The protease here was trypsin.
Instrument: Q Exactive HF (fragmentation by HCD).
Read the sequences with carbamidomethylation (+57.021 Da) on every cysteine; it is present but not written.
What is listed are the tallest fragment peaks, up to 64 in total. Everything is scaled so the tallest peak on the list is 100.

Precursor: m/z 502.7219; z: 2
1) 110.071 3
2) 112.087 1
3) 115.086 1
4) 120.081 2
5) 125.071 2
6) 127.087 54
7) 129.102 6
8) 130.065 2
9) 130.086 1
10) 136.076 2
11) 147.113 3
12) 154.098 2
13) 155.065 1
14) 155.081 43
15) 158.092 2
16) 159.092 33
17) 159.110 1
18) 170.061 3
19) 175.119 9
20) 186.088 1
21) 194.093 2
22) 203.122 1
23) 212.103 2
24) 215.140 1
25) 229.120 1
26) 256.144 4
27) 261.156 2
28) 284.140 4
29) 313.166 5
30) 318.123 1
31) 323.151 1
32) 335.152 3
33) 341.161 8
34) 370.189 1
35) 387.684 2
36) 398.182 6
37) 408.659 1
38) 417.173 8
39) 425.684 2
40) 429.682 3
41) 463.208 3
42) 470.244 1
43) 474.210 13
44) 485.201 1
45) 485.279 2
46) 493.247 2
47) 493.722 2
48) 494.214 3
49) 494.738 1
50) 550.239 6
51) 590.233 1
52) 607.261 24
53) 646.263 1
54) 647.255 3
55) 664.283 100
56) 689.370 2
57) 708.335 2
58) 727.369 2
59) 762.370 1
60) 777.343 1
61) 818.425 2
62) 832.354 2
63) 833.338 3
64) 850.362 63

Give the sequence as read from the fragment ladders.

Converting the precursor at m/z 502.7219 (2+) to neutral mass gives 1003.429 Da.

y-ion series, C-terminus onward, starting at 19.018 (water plus a proton):
y1 175.119: +156.101 = R
y2 335.152: +160.033 = C(+57.02)
y3 463.208: +128.056 = Q
y4 550.239: +87.031 = S
y5 607.261: +57.022 = G
y6 664.283: +57.022 = G
y7 850.362: +186.079 = W
Last y ion to whole peptide (MH+): 154.07 = maybe G + P; order not shown

The b series is read from the N-terminus and starts from a proton (1.007):
b2 155.081: +154.074 = maybe G + P; order not shown
b3 341.161: +186.080 = W
b4 398.182: +57.021 = G

Sequence with mass gaps: <154.074>WGGSQCR.

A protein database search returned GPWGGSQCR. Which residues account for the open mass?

154.074: GP, 154.074 by calculation
Peptide mass: 1003.429 Da (calculated).

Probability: 99%
What each peak is: 112.087 -> immonium R-17, 127.087 -> a_2, 155.081 -> b_2, 158.092 -> y_1-17, 159.092 -> immonium W, 175.119 -> y_1, 256.144 -> int(PW-28), 284.140 -> int(PW), 313.166 -> a_3, 318.123 -> y_2-17, 323.151 -> b_3-18, 335.152 -> y_2, 341.161 -> b_3, 370.189 -> a_4, 398.182 -> b_4, 417.173 -> y_7-17^2+, 425.684 -> y_7^2+, 463.208 -> y_3, 474.210 -> y_8^2+, 493.722 -> p-18^2+, 550.239 -> y_4, 590.233 -> y_5-17, 607.261 -> y_5, 647.255 -> y_6-17, 664.283 -> y_6, 832.354 -> y_7-18, 833.338 -> y_7-17, 850.362 -> y_7